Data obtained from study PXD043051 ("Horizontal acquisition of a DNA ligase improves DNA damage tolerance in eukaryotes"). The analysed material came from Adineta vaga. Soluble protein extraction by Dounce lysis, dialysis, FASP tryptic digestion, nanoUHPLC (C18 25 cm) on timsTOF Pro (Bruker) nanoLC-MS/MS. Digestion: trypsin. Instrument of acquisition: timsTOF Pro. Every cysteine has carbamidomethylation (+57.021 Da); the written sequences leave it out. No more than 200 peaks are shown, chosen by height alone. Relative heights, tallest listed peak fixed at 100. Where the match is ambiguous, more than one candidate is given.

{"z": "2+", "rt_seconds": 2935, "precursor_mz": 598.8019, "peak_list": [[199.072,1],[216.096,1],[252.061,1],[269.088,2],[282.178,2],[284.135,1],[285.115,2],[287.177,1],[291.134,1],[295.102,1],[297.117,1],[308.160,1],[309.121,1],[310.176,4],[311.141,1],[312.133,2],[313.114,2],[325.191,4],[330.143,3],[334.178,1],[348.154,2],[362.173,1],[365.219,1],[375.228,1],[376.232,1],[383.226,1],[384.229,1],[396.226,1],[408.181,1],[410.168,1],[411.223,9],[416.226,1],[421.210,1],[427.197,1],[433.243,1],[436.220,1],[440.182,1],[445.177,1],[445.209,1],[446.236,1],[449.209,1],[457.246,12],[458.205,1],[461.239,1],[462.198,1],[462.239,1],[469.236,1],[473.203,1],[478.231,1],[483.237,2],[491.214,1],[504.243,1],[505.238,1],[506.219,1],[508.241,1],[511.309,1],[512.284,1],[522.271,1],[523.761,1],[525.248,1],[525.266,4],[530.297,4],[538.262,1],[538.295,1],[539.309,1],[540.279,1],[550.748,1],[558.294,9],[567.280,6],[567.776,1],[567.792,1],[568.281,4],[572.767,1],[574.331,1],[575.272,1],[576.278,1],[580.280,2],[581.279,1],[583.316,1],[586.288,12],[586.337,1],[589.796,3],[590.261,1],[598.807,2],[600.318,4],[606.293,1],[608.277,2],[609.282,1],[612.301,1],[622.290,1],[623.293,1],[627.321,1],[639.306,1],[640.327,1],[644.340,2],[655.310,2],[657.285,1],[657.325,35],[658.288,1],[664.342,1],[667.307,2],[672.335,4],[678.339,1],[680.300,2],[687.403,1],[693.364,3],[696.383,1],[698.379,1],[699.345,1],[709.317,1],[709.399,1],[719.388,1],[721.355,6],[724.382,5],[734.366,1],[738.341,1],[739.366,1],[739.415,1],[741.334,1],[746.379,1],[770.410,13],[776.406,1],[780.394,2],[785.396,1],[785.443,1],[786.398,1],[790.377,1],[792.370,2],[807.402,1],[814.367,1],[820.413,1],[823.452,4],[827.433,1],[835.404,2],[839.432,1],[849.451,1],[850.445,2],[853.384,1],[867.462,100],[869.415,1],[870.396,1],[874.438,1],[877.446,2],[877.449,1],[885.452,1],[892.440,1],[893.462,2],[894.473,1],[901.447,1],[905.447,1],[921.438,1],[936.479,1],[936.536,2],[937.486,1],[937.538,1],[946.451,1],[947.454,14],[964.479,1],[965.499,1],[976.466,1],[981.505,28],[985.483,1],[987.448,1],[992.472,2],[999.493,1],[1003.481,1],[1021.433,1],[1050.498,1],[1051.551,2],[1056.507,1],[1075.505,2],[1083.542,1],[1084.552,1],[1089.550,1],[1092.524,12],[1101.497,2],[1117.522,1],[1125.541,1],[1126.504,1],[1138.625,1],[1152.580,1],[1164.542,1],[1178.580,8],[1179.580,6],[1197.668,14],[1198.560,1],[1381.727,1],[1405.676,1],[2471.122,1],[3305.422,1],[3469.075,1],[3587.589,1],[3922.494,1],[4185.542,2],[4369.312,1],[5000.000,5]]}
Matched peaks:
310.18	y2
457.25	y3
586.29	y4
657.33	y5
770.41	y6
867.46	y7
981.51	y8
216.10	b2
330.14	b3
427.20	b4
540.28	b5
1050.50	b9
568.28	y4-H2O
849.45	y7-H2O
964.48	y8-NH3
199.07	b2-NH3
312.13	b3-H2O
313.11	b3-NH3
410.17	b4-NH3
522.27	b5-H2O
869.42	b8-H2O
870.40	b8-NH3
512.28	a5
589.80	prec-H2O++
311.14	FY internal
348.15	AEF internal
396.23	NPIA internal
411.22	PIAE internal
440.18	EFY internal
461.24	IAEF internal
558.29	PIAEF internal
721.36	PIAEFY internal
Rank 1: NTNPIAEFYK
Chance of being right: 0.99
Other candidates: none
PTMs: none
Theoretical neutral mass: 1195.5873 Da
Mass error: +1.6 ppm
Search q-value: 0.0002
Order not fixed by the main ion series: N1-T2